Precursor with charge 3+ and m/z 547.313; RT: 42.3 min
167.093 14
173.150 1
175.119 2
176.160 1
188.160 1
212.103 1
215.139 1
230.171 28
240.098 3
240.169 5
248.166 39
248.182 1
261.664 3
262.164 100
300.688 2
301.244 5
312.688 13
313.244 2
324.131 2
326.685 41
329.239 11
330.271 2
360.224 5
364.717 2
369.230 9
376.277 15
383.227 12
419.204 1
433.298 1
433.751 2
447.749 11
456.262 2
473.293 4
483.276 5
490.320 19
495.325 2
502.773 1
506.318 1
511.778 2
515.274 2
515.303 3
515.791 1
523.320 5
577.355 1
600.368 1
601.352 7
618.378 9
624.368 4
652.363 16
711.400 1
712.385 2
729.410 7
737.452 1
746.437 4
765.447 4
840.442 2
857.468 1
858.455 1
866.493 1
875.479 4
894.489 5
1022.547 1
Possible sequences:
1. [TMT6plex]-VH[Carbamidomethyl]ELEQQNK[TMT6plex] [90%]
PTMs: a TMT 6/10/11-plex tag on the N-terminus, carbamidomethylation on H2 and a TMT 6/10/11-plex tag on K9
Theoretical neutral mass: 1638.9095 Da
Intensity explained: 71%
Cleavages seen: 8 of 8
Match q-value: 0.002
Species: Mus musculus
Observed mass: 1638.917 Da
Matched peaks: y1 at 376.277, y2 at 490.320, y3 at 618.378, y4 at 746.437, y5 at 875.479, b1 at 329.239, b2 at 523.320, b2++ at 262.164, b3 at 652.363, b3++ at 326.685, b4 at 765.447, b4++ at 383.227, b5 at 894.489, b5++ at 447.749, b6 at 1022.547, b6++ at 511.778, y2-NH3 at 473.293, y3-H2O at 600.368, y3-NH3 at 601.352, y4-NH3 at 729.410, y5-H2O at 857.468, y5-NH3 at 858.455, b6-H2O++ at 502.773, a1 at 301.244, a2 at 495.325, a3 at 624.368, a4 at 737.452, a5 at 866.493, int(H[Carbamidomethyl]E) at 324.131, whole tag at 230.171

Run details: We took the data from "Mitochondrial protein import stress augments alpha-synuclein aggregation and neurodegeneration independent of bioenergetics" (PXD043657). organism=Mus musculus. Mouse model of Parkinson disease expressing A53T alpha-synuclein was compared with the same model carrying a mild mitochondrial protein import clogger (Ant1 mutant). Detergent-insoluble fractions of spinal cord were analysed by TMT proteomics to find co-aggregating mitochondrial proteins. Sample details: material: spinal cord, Triton X-100 insoluble fraction; extract: 0.5% Triton X-100 insoluble fraction. The proteins underwent trypsin digestion. MS instrument: Orbitrap Fusion Lumos.